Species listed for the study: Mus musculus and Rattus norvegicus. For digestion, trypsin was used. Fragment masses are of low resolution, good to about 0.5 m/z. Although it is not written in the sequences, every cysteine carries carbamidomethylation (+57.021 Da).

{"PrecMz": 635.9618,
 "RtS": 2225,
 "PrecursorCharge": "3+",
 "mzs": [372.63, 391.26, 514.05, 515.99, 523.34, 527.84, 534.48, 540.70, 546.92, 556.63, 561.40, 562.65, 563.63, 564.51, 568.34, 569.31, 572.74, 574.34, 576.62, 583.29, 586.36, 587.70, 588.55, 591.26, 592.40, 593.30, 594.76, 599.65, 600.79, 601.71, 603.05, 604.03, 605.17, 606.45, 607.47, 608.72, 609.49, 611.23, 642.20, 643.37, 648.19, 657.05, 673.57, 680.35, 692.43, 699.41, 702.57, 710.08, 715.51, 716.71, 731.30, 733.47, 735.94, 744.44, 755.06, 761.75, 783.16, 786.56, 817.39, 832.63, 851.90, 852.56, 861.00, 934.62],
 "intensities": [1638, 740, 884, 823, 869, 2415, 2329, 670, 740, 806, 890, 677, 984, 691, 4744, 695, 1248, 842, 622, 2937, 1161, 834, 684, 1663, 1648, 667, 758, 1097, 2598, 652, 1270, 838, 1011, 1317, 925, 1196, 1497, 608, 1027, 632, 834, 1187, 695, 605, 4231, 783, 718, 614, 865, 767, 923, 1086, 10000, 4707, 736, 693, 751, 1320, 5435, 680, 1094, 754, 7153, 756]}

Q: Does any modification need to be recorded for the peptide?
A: No modifications to list.

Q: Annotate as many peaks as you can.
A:
  744.44 y6
  527.84 y9++ +PNV
  657.05 y11++ +EE
  692.43 y12++ +A
  735.94 y13++ +S
  817.39 y14++ +Y
  861.00 y15++ +S
  523.34 b5 or b10-H2O++

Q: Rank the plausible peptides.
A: ANSYSAEEPNVPYAHTR
Estimated confidence: 99%
Not ruled out: n/a

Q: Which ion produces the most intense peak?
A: You are looking at y13++ at m/z 735.94, which corresponds to the last 13 residues (SAEEPNVPYAHTR), charge 2+.

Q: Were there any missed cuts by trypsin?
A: Count: 0.

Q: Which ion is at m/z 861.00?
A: Identity of m/z 861.00: y15++ - the last 15 residues (SYSAEEPNVPYAHTR), charge 2+.

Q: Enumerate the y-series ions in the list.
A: y6, y9, y11, y12, y13, y14 and y15.